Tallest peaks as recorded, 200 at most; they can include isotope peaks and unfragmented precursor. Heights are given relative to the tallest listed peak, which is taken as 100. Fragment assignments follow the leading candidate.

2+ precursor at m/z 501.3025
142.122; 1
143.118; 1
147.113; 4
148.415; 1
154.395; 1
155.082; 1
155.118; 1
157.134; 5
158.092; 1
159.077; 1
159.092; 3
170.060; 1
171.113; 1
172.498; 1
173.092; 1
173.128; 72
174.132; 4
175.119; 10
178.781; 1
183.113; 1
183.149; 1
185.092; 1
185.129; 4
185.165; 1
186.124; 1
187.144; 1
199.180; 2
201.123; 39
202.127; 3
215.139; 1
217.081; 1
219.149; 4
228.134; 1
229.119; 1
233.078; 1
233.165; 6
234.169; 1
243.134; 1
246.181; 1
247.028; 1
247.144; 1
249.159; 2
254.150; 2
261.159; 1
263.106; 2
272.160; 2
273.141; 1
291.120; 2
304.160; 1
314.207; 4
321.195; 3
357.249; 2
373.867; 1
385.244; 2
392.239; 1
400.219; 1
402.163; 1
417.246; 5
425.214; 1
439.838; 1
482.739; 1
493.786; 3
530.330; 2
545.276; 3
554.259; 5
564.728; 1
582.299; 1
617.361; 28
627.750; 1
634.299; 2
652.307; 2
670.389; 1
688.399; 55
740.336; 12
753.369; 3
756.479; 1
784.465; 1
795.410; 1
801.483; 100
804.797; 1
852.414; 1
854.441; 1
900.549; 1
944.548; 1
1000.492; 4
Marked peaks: 175.119 = y1, 304.160 = y2, 417.246 = y3, 530.330 = y4, 617.361 = y5, 688.399 = y6, 801.483 = y7, 900.549 = y8, 201.123 = b2, 314.207 = b3, 385.244 = b4, 158.092 = y1-NH3, 400.219 = y3-NH3, 670.389 = y6-H2O, 392.239 = y7-H2O++, 183.113 = b2-H2O, 173.128 = a2, 357.249 = a4, 157.134 = internal-IA-CO, 159.077 = internal-AS, 185.129 = internal-IA, 215.139 = internal-LE-CO, 243.134 = internal-LE, 254.150 = internal-IAS-H2O, 272.160 = internal-IAS, 174.132 = a2 M+1, 202.127 = b2 M+1
Top hit: TVIASILER
Estimated confidence: 0.99
Other contenders: n/a
Mods: none
Calculated monoisotopic mass: 1000.5917 Da
Precursor mass error: -1.2 ppm
Explained intensity: 79%
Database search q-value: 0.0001
Protein match: Transcription termination factor 2, mitochondrial (Mterf2, Q8BKY8)
Location: 92-100
Protein's organism: Mus musculus
Neutral mass: 1000.590 Da
Order not shown by the fragments: none

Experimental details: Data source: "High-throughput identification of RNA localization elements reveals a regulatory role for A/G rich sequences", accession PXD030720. Origin (species): Mus musculus. Sample conditions: material: RNA pull-down eluate from differentiated neuronal cell lysate; extract: desthiobiotinylated RNA affinity purification. Digestion of the proteins employed trypsin. Which instrument? Q Exactive HF. Where isotope peaks gave a fragment's charge, it was converted to its singly charged m/z.